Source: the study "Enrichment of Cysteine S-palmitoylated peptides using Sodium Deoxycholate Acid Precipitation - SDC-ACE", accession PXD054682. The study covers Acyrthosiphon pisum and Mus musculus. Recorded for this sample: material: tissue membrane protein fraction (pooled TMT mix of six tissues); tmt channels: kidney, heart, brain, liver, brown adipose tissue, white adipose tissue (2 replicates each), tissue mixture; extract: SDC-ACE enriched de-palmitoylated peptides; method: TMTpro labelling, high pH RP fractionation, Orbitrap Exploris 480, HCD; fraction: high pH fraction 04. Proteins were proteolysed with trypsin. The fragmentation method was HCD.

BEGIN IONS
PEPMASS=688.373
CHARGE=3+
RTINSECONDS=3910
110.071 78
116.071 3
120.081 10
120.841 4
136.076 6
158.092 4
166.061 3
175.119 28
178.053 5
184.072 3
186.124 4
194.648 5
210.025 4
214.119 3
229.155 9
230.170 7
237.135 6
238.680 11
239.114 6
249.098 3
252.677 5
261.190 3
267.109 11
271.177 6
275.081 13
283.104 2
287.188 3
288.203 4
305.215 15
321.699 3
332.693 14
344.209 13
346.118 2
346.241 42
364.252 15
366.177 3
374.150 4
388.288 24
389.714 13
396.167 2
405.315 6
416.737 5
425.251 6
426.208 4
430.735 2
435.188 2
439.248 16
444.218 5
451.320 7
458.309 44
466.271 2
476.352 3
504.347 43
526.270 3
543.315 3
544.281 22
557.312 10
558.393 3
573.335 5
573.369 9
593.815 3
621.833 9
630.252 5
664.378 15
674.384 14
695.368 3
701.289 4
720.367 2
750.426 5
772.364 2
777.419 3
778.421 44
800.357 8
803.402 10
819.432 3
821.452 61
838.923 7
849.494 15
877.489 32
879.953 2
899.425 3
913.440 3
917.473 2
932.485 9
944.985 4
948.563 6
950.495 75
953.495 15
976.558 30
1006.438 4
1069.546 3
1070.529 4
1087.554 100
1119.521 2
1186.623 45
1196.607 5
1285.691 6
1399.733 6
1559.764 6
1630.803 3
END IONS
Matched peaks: y1 +R = 175.119 | y2 +I = 288.203 | y4 +AV = 458.309 | y5 +D = 573.335 | y6 +T = 674.384 | y7 +F = 821.452 | y8 +E = 950.495 | y9 +H = 1087.554 | y9++ = 544.281 | y10 +V = 1186.623 | y10++ = 593.815 | y11 +V = 1285.691 | y12 +N = 1399.733 | y13 +C[Carbamidomethyl] = 1559.764 | y14 +A = 1630.803 | b2 +K[TMTpro]A = 504.347 | b2++ = 252.677 | b3 +C[Carbamidomethyl] = 664.378 | b3++ = 332.693 | b4 +N = 778.421 | b4++ = 389.714 | b5 +V = 877.489 | b5++ = 439.248 | b6 +V = 976.558 | b7++ +H = 557.312 | b8++ +E = 621.833 | b9++ +F = 695.368 | b11++ +TD = 803.402 | b12++ +A = 838.923 | y1-NH3 = 158.092 | y2-NH3 = 271.177 | y8-H2O = 932.485 | y9-H2O = 1069.546 | y9-NH3 = 1070.529 | b5-NH3++ = 430.735 | b13-NH3++ = 879.953 | a1 = 405.315 | a2 = 476.352 | a4 = 750.426 | a5 = 849.494 | a6 = 948.563 | internal-NV-CO = 186.124 | internal-NV = 214.119 | internal-VH = 237.135 | internal-HE-CO = 239.114 | internal-HE-H2O = 249.098 | internal-HE = 267.109 | internal-C[Carbamidomethyl]N = 275.081 | internal-AC[Carbamidomethyl]N = 346.118 | internal-VHE = 366.177 | internal-C[Carbamidomethyl]NV = 374.150 | internal-FTDA = 435.188 | imm. H = 110.071 | imm. F = 120.081 | intact tag = 305.215
First choice: K[TMTpro]AC[Carbamidomethyl]NVVHEFTDAVIR
ID confidence: 80%
Next best: [TMTpro]-KAC[Carbamidomethyl]NVVHEFTDAVIR (20%)
The site of the modification is ambiguous.
Protein match: Leukotriene-B4 omega-hydroxylase 3 (Cyp4f14, Q9EP75)